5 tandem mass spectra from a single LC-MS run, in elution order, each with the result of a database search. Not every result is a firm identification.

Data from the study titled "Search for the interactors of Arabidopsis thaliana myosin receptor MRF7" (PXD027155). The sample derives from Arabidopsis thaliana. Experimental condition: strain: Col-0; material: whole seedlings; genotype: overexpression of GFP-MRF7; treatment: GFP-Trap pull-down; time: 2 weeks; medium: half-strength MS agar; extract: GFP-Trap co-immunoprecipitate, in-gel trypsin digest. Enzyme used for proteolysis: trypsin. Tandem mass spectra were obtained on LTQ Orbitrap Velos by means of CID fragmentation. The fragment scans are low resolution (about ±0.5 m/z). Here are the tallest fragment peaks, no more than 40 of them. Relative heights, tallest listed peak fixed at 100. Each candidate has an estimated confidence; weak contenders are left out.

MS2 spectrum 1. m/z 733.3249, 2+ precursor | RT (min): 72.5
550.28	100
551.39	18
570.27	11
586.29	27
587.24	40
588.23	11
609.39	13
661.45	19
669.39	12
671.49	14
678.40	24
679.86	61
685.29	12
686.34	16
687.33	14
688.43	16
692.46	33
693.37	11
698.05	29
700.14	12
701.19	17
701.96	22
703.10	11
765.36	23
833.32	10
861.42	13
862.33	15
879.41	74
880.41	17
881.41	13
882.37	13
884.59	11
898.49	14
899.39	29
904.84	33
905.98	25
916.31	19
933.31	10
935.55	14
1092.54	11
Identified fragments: none
Matches: not identified

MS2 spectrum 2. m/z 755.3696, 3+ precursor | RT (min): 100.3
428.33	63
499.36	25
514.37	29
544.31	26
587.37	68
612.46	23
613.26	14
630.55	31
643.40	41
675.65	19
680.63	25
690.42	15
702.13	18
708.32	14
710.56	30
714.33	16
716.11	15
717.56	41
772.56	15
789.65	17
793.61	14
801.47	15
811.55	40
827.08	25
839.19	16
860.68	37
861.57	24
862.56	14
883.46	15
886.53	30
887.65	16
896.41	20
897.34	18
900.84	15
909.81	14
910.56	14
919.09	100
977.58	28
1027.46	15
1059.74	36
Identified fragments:
  428.33 y4
  499.36 y5
  544.31 b5
  612.46 y6
  630.55 b12-18(2+)
  643.40 b6
  675.65 y12(2+)
  772.56 y7
  811.55 y15(2+)
  827.08 b15(2+)
  860.68 y16(2+)
  883.46 b16(2+)
  886.53 y8
  887.65 y8+i
  919.09 b17(2+)
  1059.74 b20(2+)
Matches:
- SDLDIVSNASC[Propionamide]TTNC[Carbamidomethyl]LAPLAK, 35%
- anything else, 65%

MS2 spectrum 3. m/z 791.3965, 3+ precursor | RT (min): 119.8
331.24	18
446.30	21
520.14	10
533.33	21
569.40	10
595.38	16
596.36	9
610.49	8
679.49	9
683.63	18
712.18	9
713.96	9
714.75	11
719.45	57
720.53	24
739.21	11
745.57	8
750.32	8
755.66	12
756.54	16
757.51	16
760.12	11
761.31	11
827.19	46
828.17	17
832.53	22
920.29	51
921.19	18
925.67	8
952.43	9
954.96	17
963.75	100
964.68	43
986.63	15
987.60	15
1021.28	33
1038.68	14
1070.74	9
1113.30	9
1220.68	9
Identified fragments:
  331.24 y3
  446.30 y4
  520.14 b10(2+)
  533.33 y5
  569.40 b5
  713.96 b13(2+)
  719.45 y6
  720.53 y6+i
  827.19 b15(2+)
  832.53 y7
  920.29 b16(2+)
  925.67 b9
  963.75 b17(2+)
  1021.28 b18(2+)
  1038.68 b10
  1113.30 b20(2+)
  1220.68 y10
Matches:
- RPTDVPDSGLLC[Carbamidomethyl]DLLWSDPSK picked at isotope +1, 99%
Monoisotopic mass: 2370.1526 Da
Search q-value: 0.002
From protein: Serine/threonine-protein phosphatase PP1 isozyme 2 (TOPP2, P48482)

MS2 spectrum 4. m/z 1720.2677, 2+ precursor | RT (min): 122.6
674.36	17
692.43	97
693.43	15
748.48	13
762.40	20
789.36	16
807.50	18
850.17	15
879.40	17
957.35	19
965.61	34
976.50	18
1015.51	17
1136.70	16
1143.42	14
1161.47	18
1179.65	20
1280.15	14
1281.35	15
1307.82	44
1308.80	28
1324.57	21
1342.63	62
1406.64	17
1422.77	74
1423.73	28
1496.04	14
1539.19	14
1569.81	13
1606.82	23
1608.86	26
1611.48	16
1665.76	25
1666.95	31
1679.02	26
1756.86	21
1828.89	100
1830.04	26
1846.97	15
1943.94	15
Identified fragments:
  674.36 y6-18
  692.43 y6
  693.43 y6+i
  762.40 b7-17
  807.50 y7
  965.61 y9
  976.50 b9-17
  1161.47 b11-18
  1179.65 b11
  1307.82 y13
  1308.80 y13+i
  1324.57 b12-18
  1342.63 b12
  1422.77 y14
  1423.73 y14+i
  1608.86 y15
  1665.76 y16
  1666.95 y16+i
  1756.86 b16-18
  1828.89 y17
  1830.04 y17+i
  1943.94 y18
Matches:
- SENTPSYLTGEYPGDYGWDTAGLSADPETFAK, 90%
Monoisotopic mass: 3438.5052 Da
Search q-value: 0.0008

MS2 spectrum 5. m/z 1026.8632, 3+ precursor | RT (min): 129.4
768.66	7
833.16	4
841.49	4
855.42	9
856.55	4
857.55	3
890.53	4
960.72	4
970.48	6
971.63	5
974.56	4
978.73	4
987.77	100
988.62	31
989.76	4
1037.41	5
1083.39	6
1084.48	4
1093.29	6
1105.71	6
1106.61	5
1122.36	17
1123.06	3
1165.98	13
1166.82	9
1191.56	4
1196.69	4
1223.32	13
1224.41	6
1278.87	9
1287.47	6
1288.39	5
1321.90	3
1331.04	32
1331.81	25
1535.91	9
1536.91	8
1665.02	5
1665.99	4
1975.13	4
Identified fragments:
  768.66 y13(2+)
  833.16 y14(2+)
  855.42 y7
  856.55 y7+i
  970.48 y8
  987.77 y17(2+)
  1037.41 y18(2+)
  1105.71 b11
  1122.36 y20(2+)
  1165.98 y21(2+)
  1196.69 y10
  1223.32 y22(2+)
  1287.47 y23(2+)
  1321.90 y24-18(2+)
  1331.04 y24(2+)
  1535.91 y13
  1536.91 y13+i
  1665.02 y14
  1665.99 y14+i
Matches:
- YAAISQDSGLVPIVEPEILLDGEHDID[Methyl]R, 25%
- YAAISQDSGLVPIVEPEILLDGE[Methyl]HDIDR, 25%
- YAAISQDSGLVPIVEPEILLDGEHD[Methyl]IDR, 20%
- YAAISQDSGLVPIVEPEILLD[Methyl]GEHDIDR, 10%
- anything else, 20%